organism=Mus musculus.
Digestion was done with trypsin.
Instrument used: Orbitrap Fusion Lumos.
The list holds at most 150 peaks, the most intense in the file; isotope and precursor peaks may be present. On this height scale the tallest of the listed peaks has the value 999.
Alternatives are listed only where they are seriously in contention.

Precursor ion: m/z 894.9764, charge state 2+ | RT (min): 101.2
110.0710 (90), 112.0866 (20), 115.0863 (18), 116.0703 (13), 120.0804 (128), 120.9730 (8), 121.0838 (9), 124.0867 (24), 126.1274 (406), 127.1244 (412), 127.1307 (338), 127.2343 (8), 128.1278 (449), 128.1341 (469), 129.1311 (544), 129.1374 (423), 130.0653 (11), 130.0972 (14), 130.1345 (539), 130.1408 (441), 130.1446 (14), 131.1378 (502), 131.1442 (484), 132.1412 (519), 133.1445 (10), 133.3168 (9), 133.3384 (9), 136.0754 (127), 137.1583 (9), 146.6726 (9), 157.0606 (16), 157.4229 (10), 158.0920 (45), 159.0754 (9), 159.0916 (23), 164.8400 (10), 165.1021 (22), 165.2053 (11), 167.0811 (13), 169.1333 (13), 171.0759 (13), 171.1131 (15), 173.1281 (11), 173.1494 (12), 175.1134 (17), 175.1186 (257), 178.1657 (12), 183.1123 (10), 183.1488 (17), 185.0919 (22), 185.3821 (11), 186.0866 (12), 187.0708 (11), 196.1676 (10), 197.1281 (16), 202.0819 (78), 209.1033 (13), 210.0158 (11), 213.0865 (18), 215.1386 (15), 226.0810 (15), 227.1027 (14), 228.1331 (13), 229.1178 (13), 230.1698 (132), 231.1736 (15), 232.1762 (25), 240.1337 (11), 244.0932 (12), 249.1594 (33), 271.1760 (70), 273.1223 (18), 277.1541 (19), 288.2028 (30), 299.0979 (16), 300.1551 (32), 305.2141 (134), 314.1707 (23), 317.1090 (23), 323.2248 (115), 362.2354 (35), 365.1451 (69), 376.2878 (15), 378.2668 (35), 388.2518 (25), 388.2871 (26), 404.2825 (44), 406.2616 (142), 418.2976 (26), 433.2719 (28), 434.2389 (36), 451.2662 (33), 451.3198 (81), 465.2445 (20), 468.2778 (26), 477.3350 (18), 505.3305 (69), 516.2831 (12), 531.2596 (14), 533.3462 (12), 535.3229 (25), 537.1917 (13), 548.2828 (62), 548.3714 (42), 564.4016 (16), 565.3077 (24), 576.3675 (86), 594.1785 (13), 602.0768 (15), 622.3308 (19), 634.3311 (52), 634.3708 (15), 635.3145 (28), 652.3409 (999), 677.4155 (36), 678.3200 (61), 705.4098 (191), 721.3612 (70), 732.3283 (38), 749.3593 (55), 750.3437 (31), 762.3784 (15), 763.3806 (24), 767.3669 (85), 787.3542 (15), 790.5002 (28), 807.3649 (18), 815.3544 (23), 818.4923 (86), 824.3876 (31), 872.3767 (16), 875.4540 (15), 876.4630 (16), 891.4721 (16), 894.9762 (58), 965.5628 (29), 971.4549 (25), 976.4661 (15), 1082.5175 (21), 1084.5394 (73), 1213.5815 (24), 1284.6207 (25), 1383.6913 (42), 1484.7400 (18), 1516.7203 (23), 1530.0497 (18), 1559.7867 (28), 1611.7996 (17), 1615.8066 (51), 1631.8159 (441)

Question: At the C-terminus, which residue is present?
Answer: It is arginine (R).

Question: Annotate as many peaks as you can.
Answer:
ion	m/z
y5	652.3409
reporter	129.1311
reporter	130.1345
reporter	132.1412
reporter	131.1378
reporter	131.1442
reporter	128.1341
reporter	128.1278
reporter	130.1408
reporter	129.1374
reporter	127.1244
reporter	126.1274
reporter	127.1307
y1	175.1186
b4	705.4098
b1	406.2616
cleaved tag	305.2141
immonium F	120.0804
immonium Y	136.0754
b3	576.3675
b5	818.4923
y6	767.3669
int(SN)	202.0819
y9	1084.5394
y2-NH3	271.1760
b2	505.3305
int(SNY)	365.1451
y4-NH3	548.2828
precursor^2+	894.9762
y6-H2O	749.3593
y5-H2O	634.3311
y1-NH3	158.0920
a3	548.3714
y12	1383.6913
y3-NH3	434.2389
a4	677.4155
a1	378.2668
y3	451.2662
int(YL-CO)	249.1594
int(VAE)	300.1551
y6-NH3	750.3437
y7	824.3876
y2	288.2028
b6	965.5628
a5	790.5002
y5-NH3	635.3145
y8	971.4549
y11	1284.6207
y4	565.3077
y10	1213.5815
int(N[+0.9840]SN)	317.1090
int(AEI)	314.1707
immonium R-NH3	112.0866
int(YL)	277.1541
y7-NH3	807.3649
a2	477.3350
int(N[+0.9840]SN-H2O)	299.0979
int(VA)	171.1131
reporter	130.1446
reporter	133.1445
immonium F 13C	121.0838

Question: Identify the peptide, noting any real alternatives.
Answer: [+304.2071]-TVAEIFGN[+0.9840]SNYLR
Confidence in the match: 99%
Competing matches: nothing close